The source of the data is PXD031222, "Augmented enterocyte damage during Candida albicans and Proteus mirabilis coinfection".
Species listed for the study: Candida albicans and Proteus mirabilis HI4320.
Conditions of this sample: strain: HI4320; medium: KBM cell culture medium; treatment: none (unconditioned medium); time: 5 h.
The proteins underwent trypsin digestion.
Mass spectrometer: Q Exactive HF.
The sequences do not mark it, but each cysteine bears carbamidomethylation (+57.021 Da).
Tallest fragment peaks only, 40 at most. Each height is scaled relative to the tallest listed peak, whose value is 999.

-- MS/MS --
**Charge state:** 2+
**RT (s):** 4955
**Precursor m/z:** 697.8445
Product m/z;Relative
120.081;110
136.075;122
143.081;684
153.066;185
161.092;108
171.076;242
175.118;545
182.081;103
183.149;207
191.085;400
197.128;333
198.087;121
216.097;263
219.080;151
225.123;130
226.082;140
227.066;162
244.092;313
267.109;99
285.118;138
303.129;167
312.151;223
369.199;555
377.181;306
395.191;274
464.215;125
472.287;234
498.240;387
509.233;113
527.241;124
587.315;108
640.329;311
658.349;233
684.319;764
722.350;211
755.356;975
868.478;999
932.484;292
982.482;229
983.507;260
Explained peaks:
175.118: y(1)
369.199: y(3)
498.240: y(4)
684.319: y(5)
755.356: y(6)
982.482: y(8)
225.123: b(2)
312.151: b(3)
527.241: b(5)
640.329: b(6)
395.191: b(4)-H2O
509.233: b(5)-H2O
197.128: a(2)
198.087: int TN-H2O
216.097: int TN
285.118: int STN-H2O
303.129: int STN
Candidate sequences:
* (-17.03)-QISTNLAWEGHR (99%)
Modifications: cyclisation to pyroglutamate on the N-terminus | Chemical formula: C61H91N19O19 | Backbone bonds with an ion: 9 of 11 | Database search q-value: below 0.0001 | From protein: Agmatinase (speB, B4F1A3) | Location: 63-74 | Protein's organism: Proteus mirabilis | Neutral mass: 1393.674 Da